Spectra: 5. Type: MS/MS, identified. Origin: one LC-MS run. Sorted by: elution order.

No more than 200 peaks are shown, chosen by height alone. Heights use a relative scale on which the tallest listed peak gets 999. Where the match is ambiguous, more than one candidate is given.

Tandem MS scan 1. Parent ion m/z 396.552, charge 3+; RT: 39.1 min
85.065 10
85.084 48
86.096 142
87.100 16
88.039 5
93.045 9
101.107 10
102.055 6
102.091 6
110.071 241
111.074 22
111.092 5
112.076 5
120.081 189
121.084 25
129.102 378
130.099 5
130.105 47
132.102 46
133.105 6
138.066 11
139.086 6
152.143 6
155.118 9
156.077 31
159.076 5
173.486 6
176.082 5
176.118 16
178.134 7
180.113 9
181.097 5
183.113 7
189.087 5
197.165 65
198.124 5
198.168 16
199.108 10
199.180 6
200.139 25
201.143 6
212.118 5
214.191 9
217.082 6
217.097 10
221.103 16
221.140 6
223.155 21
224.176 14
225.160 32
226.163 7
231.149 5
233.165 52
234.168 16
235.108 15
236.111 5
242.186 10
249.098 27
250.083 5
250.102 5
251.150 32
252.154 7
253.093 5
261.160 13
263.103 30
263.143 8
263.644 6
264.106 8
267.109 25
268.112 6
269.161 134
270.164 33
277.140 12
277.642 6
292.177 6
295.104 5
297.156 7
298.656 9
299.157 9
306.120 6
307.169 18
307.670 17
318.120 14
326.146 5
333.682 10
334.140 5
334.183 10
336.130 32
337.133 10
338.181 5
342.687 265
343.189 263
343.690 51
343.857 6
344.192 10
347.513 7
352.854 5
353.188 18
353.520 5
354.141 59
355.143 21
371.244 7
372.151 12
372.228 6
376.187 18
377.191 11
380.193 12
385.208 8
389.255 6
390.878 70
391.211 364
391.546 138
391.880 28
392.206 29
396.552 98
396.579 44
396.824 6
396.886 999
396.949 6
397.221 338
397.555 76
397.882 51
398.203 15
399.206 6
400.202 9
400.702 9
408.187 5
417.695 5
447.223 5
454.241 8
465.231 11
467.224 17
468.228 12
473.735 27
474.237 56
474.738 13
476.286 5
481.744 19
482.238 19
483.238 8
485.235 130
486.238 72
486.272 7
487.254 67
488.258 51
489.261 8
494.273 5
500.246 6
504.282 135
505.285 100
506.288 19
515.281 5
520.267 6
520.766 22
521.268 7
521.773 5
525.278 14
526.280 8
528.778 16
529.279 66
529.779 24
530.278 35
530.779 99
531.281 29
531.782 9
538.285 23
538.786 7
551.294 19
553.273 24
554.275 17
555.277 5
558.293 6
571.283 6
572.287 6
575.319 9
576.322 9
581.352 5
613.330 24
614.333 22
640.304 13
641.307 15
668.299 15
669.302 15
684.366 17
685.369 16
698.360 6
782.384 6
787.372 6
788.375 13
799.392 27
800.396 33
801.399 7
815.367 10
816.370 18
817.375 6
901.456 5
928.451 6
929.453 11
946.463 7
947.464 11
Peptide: KLFDAKSEHL (99%)
Calculated mass: 1186.6346 Da
Matched intensity: 36%
Protein match: Ectopic P granules protein 5 homolog (EPG5, Q9HCE0)
Protein's organism: Homo sapiens
Fragment assignments:
132.102  y1
269.161  y2
398.203  y3
485.235  y4
613.330  y5
307.169  y5++
684.366  y6
342.687  y6++
799.392  y7
400.202  y7++
946.463  y8
473.735  y8++
242.186  b2
389.255  b3
504.282  b4
575.319  b5
528.778  b9++
251.150  y2-H2O
380.193  y3-H2O
467.224  y4-H2O
298.656  y5-NH3++
333.682  y6-H2O++
928.451  y8-H2O
224.176  b2-H2O
225.160  b2-NH3
371.244  b3-H2O
372.228  b3-NH3
486.272  b4-H2O
487.254  b4-NH3
558.293  b5-NH3
520.267  b9-NH3++
101.107  a1
214.191  a2
476.286  a4
390.878  precursor-NH3+++
396.552  precursor+++
189.087  SE-CO internal
200.139  AK internal
217.082  SE internal
233.165  LF-CO internal
235.108  FD-CO internal
249.098  EH-H2O internal
261.160  LF internal
263.103  FD internal
267.109  EH internal
334.140  FDA internal
336.130  SEH-H2O internal
354.141  SEH internal
376.187  LFD internal
447.223  LFDA internal
482.238  KSEH internal
86.096  L/I immonium
88.039  D immonium
102.055  E immonium
110.071  H immonium
120.081  F immonium
87.100  L/I immonium isotope
111.074  H immonium isotope
121.084  F immonium isotope
133.105  y1 isotope
201.143  AK internal isotope
226.163  b2-NH3 isotope
234.168  LF-CO internal isotope
236.111  FD-CO internal isotope
250.102  EH-H2O internal isotope
252.154  y2-H2O isotope
264.106  FD internal isotope
268.112  EH internal isotope
270.164  y2 isotope
337.133  SEH-H2O internal isotope
355.143  SEH internal isotope
399.206  y3 isotope
483.238  KSEH internal isotope
486.238  y4 isotope

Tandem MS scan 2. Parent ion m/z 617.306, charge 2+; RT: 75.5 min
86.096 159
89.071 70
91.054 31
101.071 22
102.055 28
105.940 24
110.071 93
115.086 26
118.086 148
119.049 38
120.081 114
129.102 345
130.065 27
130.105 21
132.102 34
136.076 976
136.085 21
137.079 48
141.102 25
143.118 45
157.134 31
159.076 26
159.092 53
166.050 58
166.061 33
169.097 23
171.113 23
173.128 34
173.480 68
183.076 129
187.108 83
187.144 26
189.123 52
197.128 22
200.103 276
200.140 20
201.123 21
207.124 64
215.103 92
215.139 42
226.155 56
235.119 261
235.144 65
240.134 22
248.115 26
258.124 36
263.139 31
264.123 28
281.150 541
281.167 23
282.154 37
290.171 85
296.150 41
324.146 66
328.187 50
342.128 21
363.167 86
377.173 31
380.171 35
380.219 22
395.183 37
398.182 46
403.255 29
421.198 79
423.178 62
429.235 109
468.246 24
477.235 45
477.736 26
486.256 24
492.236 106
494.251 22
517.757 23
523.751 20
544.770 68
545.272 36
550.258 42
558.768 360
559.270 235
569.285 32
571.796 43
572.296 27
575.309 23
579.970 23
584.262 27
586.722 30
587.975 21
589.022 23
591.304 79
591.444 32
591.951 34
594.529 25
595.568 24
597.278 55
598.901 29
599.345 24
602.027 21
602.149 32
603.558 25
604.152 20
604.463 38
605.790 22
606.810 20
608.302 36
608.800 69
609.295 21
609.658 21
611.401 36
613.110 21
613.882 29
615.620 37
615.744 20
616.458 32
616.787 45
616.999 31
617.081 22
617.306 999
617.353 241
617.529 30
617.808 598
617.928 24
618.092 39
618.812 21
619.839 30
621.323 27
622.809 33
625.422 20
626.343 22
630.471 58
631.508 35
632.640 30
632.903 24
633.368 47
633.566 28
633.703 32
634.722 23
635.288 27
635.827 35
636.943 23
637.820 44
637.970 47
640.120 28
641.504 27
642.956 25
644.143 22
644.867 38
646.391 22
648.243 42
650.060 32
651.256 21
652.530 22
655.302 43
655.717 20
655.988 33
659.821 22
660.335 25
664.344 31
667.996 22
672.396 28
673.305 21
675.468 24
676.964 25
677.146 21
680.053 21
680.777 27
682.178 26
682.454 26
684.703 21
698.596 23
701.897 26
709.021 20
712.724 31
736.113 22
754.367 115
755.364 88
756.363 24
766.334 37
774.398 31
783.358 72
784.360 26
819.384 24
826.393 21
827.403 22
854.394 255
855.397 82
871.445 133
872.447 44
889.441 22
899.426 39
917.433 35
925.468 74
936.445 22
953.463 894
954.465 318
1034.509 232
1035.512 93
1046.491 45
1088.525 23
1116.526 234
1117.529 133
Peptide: AQYPHWAVYV (99%)
Calculated mass: 1232.5978 Da
Matched intensity: 62%
Protein match: Protein LRATD2 (LRATD2, Q96KN1)
Protein's organism: Homo sapiens
Fragment assignments:
118.086  y1
281.150  y2
380.219  y3
774.398  y6
871.445  y7
1034.509  y8
517.757  y8++
200.103  b2
363.167  b3
597.278  b5
783.358  b6
854.394  b7
953.463  b8
477.235  b8++
1116.526  b9
558.768  b9++
263.139  y2-H2O
183.076  b2-NH3
766.334  b6-NH3
936.445  b8-NH3
550.258  b9-NH3++
569.285  a5
755.364  a6
925.468  a8
1088.525  a9
608.302  precursor-H2O++
617.306  precursor++
143.118  AV-CO internal
171.113  AV internal
207.124  PH-CO internal
235.119  PH internal
258.124  WA internal
296.150  HW-CO internal
324.146  HW internal
395.183  HWA internal
398.182  YPH internal
421.198  PHW internal
492.236  PHWA internal
494.251  HWAV internal
584.262  YPHW internal
591.304  PHWAV internal
754.367  PHWAVY internal
101.071  Q immonium
110.071  H immonium
136.076  Y immonium
159.092  W immonium
137.079  Y immonium isotope
282.154  y2 isotope
477.736  b8++ isotope
559.270  b9++ isotope
617.808  precursor++ isotope
756.363  a6 isotope
784.360  b6 isotope
855.397  b7 isotope
872.447  y7 isotope
954.465  b8 isotope
1035.512  y8 isotope
1117.529  b9 isotope

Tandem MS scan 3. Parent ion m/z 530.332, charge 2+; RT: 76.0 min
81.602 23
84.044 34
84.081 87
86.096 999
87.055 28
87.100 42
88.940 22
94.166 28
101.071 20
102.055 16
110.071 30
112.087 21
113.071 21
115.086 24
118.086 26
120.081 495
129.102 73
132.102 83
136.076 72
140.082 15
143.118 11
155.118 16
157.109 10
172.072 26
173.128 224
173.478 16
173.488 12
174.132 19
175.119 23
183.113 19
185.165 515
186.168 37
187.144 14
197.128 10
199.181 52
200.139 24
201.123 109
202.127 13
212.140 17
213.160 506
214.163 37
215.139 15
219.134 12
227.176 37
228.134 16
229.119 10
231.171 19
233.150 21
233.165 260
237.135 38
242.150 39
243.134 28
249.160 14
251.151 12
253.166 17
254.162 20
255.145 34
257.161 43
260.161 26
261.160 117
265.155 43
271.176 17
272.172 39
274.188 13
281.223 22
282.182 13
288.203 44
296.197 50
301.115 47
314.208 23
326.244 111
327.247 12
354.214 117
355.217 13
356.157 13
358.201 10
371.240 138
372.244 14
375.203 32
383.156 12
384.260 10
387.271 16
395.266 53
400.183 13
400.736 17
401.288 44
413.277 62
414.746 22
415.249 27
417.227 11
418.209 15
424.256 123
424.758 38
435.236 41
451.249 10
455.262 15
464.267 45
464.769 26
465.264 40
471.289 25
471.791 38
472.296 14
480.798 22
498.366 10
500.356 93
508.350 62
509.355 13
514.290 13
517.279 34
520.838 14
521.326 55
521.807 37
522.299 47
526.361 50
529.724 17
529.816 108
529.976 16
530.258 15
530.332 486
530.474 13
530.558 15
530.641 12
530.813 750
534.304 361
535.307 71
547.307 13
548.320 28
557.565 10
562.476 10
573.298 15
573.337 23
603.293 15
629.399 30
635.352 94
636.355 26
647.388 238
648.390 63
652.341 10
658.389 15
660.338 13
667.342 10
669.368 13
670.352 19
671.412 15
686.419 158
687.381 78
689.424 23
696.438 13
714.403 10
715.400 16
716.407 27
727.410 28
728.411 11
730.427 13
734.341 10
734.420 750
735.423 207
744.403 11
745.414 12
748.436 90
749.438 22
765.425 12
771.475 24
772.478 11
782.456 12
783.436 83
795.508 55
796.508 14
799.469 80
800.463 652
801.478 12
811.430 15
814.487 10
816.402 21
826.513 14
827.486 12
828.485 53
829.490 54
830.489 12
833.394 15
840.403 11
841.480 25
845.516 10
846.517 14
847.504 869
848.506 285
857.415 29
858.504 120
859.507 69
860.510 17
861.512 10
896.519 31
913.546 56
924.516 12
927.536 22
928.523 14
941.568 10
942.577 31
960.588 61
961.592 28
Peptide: VLLSIYPRV (99%)
Calculated mass: 1058.6488 Da
Matched intensity: 55%
Protein match: Antigen peptide transporter 1 (TAP1, Q03518)
Protein's organism: Homo sapiens
Fragment assignments:
118.086  y1
274.188  y2
371.240  y3
534.304  y4
647.388  y5
734.420  y6
847.504  y7
424.256  y7++
960.588  y8
480.798  y8++
213.160  b2
326.244  b3
413.277  b4
526.361  b5
689.424  b6
942.577  b8
471.791  b8++
257.161  y2-NH3
354.214  y3-NH3
517.279  y4-NH3
716.407  y6-H2O
829.490  y7-H2O
415.249  y7-H2O++
395.266  b4-H2O
508.350  b5-H2O
671.412  b6-H2O
185.165  a2
498.366  a5
521.326  precursor-H2O++
530.332  precursor++
173.128  LS-CO internal
183.113  LS-H2O internal
199.181  LL-CO internal
201.123  LS internal
227.176  LL internal
254.162  PR internal
296.197  LLS-H2O internal
314.208  LLS internal
417.227  YPR internal
86.096  L/I immonium
112.087  R-NH3 immonium
136.076  Y immonium
87.100  L/I immonium isotope
174.132  LS-CO internal isotope
186.168  a2 isotope
202.127  LS internal isotope
214.163  b2 isotope
327.247  b3 isotope
355.217  y3-NH3 isotope
372.244  y3 isotope
424.758  y7++ isotope
472.296  b8++ isotope
509.355  b5-H2O isotope
535.307  y4 isotope
648.390  y5 isotope
735.423  y6 isotope
830.489  y7-H2O isotope
848.506  y7 isotope
961.592  y8 isotope
Likely interfering peptide: FLNGEVIRL (2+), giving y1 132.102, b2 261.160, y2 288.203, b3 375.203, y3 401.288, y4 500.356, y5 629.399, b6 660.338, y6 686.419, y7 800.463, y8 913.546

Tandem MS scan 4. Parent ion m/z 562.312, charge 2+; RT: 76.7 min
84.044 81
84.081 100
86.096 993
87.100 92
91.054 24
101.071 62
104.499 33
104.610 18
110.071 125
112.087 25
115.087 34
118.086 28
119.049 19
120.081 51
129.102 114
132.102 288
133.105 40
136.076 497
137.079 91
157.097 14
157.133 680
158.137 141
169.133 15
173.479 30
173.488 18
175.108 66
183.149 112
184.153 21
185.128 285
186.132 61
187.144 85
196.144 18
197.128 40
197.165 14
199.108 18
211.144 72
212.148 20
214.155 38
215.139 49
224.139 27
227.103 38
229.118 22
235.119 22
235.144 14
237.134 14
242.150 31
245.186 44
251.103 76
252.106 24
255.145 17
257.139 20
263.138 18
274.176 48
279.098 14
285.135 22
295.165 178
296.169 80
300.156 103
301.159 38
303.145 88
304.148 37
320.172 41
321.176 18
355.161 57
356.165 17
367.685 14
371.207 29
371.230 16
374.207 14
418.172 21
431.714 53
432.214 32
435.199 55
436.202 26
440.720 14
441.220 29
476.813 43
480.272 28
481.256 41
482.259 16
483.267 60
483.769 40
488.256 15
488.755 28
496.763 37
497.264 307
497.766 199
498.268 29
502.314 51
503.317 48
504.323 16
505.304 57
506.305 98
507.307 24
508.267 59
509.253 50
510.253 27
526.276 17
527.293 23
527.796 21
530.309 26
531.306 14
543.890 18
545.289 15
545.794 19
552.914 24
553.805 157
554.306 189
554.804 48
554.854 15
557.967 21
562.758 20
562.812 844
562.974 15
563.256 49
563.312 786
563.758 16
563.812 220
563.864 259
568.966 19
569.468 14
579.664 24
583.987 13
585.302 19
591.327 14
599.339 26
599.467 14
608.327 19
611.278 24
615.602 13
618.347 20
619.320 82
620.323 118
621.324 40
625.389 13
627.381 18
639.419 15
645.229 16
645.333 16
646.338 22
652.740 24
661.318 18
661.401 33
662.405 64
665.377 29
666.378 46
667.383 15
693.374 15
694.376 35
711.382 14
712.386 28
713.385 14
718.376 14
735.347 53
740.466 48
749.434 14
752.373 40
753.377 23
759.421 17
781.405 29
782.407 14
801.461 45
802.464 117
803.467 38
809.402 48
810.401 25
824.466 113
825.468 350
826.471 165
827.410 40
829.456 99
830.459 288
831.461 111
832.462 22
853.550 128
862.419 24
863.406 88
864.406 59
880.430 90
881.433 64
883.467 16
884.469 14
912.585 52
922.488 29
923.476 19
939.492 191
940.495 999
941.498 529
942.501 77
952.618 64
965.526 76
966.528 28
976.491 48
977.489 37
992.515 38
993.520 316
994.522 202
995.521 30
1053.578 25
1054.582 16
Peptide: ALDYRPLYL (99%)
Calculated mass: 1122.6073 Da
Matched intensity: 28%
Protein match: Autophagy-related protein 2 homolog B (ATG2B, Q96BY7)
Protein's organism: Homo sapiens
Fragment assignments:
132.102  y1
295.165  y2
505.304  y4
661.401  y5
824.466  y6
939.492  y7
185.128  b2
300.156  b3
619.320  b5
829.456  b7
992.515  b8
496.763  b8++
157.133  a2
591.327  a5
801.461  a7
374.207  PLY internal
435.199  DYR internal
530.309  YRPL internal
86.096  L/I immonium
112.087  R-NH3 immonium
136.076  Y immonium
87.100  L/I immonium isotope
133.105  y1 isotope
137.079  Y immonium isotope
158.137  a2 isotope
186.132  b2 isotope
296.169  y2 isotope
301.159  b3 isotope
436.202  DYR internal isotope

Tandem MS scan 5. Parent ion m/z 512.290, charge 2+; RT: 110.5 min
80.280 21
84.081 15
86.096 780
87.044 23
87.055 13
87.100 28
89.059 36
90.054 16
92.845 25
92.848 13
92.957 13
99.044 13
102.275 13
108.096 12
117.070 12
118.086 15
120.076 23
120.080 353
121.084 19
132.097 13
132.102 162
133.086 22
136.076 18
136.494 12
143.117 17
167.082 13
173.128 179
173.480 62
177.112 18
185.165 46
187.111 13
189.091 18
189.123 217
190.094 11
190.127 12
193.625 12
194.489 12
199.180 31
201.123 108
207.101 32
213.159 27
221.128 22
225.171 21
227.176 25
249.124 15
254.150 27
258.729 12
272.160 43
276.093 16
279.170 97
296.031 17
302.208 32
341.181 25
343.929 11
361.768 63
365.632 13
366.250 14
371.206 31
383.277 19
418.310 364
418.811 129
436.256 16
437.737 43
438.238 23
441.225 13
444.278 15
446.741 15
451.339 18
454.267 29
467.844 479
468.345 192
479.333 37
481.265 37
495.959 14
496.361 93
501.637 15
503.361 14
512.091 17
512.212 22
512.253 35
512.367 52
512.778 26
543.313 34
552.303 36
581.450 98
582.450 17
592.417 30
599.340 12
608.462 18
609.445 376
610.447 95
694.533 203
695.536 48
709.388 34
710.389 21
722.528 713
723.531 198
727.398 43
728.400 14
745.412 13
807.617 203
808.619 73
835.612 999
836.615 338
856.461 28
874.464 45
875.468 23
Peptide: SLASLATTFL (99%)
Calculated mass: 1022.5648 Da
Matched intensity: 25%
Protein match: Mitochondrial nucleoid-associated protein 1 (MTNAP1, Q9BSJ5)
Protein's organism: Homo sapiens
Fragment assignments:
132.102  y1
279.170  y2
481.265  y4
552.303  y5
201.123  b2
272.160  b3
543.313  b6
745.412  b8
254.150  b3-H2O
341.181  b4-H2O
454.267  b5-H2O
727.398  b8-H2O
874.464  b9-H2O
173.128  a2
86.096  L/I immonium
120.080  F immonium
87.100  L/I immonium isotope
121.084  F immonium isotope
728.400  b8-H2O isotope
875.468  b9-H2O isotope

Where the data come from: The sample was prepared from Homo sapiens. Recorded for this sample: run type: fraction series; strain: SK-N-MC expressing HLA-A*02:01; material: cells; health: Ewing sarcoma; treatment: interferon gamma; dose: 100 IU/mL; time: 24 h; extract: HLA class I peptides (bb7.2 immunoprecipitation); fraction: 7. No digest: the peptides were measured without adding a protease. Run on Orbitrap Fusion, fragmented with HCD.